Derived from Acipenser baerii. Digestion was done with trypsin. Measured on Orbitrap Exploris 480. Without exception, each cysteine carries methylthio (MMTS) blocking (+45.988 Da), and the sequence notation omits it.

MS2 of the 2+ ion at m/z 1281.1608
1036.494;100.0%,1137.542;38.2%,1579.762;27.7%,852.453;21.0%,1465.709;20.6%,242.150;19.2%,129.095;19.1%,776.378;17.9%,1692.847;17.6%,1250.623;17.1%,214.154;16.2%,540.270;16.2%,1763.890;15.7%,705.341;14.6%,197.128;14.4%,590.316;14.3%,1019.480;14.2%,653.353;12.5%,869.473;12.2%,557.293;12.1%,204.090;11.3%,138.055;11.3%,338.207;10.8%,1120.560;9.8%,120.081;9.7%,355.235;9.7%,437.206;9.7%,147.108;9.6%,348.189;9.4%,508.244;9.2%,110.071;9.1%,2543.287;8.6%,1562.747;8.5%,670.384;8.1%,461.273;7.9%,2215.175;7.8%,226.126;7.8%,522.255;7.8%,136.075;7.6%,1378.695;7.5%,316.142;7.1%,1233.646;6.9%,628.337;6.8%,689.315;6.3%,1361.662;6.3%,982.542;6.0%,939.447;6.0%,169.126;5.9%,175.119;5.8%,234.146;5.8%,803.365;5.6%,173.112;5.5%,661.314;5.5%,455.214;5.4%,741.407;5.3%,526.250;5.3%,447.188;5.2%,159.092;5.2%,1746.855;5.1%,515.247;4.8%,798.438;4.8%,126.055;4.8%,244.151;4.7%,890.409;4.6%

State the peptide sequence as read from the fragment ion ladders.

The neutral mass is 2560.307 Da for the 2+ precursor at m/z 1281.1608.

Start at 19.018 (water plus a proton) and follow the y series from the C-terminus:
y2 234.146: +215.128 = a gap that could be K + S
y3 348.189: +114.043 = N
y4 461.273: +113.084 = L/I
y5 590.316: +129.043 = E
y6 705.341: +115.025 = D
y7 776.378: +71.037 = A
y8 939.447: +163.069 = Y
y9 1036.494: +97.047 = P
y10 1137.542: +101.048 = T
y11 1250.623: +113.081 = L/I
y12 1378.695: +128.072 = Q
y13 1465.709: +87.014 = S
y14 1579.762: +114.053 = N
y15 1692.847: +113.085 = L/I
y16 1763.890: +71.043 = A
Gap from the last y ion to MH+: 797.42 = a gap that this step does not resolve

For the b series, read from the N-terminus and start from a proton (1.007):
b2 242.150: +241.143 = a gap that could be L/I + Q
b3 355.235: +113.085 = L/I
b5 557.293: +202.058 = a gap that could be A + M, or D + S
b6 670.384: +113.091 = L/I
b7 798.438: +128.054 = Q
b8 869.473: +71.035 = A

So far the sequence reads <241.143>L<202.058>LQALNSQLTPYADELN<215.128>, with masses in place of the unread parts. L = Leu or Ile.

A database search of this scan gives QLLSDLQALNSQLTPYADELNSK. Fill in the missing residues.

241.143 Da is QL, whose residues add up to 241.143.
202.058 Da is SD, whose residues add up to 202.059.
215.128 Da is SK, whose residues add up to 215.127.
Whole peptide: calculated 2560.302 Da, measured 2560.307.

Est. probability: 99%
Assigned peaks: 136.075 imm Y, 214.154 a2, 234.146 y2, 242.150 b2, 338.207 b3-NH3, 348.189 y3, 355.235 b3, 447.188 PYAD internal, 461.273 y4, 540.270 b5-NH3, 557.293 b5, 590.316 y5, 653.353 b6-NH3, 670.384 b6, 689.315 PYADEL internal, 705.341 y6, 776.378 y7, 798.438 b7, 852.453 b8-NH3, 869.473 b8, 939.447 y8, 1019.480 y9-NH3, 1036.494 y9, 1137.542 y10, 1250.623 y11, 1361.662 y12-NH3, 1378.695 y12, 1465.709 y13, 1562.747 y14-NH3, 1579.762 y14, 1692.847 y15, 1746.855 y16-NH3, 1763.890 y16